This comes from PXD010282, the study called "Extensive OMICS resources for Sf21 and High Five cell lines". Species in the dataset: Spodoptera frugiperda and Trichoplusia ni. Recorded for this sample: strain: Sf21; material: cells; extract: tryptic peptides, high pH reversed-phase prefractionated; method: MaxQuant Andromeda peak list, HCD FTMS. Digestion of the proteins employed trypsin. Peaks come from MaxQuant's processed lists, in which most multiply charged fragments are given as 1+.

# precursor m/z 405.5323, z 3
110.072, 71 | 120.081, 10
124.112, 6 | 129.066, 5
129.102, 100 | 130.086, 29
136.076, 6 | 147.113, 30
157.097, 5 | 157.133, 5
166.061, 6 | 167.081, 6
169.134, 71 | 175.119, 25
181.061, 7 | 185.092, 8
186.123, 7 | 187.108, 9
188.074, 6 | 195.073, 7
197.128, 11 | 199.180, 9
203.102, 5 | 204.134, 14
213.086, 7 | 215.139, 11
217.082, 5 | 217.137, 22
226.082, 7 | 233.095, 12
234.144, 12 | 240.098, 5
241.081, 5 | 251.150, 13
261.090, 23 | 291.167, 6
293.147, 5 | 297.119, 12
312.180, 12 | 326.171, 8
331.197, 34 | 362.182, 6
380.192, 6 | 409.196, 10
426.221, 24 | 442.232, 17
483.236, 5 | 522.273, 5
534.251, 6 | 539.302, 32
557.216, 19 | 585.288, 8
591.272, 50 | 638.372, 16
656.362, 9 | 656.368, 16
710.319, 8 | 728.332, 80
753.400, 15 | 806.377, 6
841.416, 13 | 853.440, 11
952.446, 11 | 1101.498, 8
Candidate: LMELHGEGGSGK
ID confidence: firm
Other possibilities: nothing close
Chemical formula: C50H83N15O18S
Mass error: -0.9 ppm
Explained intensity: 46%
Cleavages seen: 8 of 11
From protein: Small ribosomal subunit protein eS1 (Q95V35)
Location: 231-242
Protein's organism: Spodoptera frugiperda
Measured neutral mass: 1213.575 Da
Stretches of unproven order: M2-E3, E7-G9
Explained peaks: 147.113 -> y1 | 204.134 -> y2 | 291.167 -> y3 | 534.251 -> y6 | 591.272 -> y7 | 728.332 -> y8 | 841.416 -> y9 | 1101.498 -> y11 | 129.102 -> y1-H2O | 130.086 -> y1-NH3 | 186.123 -> y2-H2O | 187.108 -> y2-NH3 | 710.319 -> y8-H2O | 952.446 -> y10-H2O | 217.137 -> a2 | 362.182 -> internal ELH-H2O | 380.192 -> internal ELH | 110.072 -> immonium H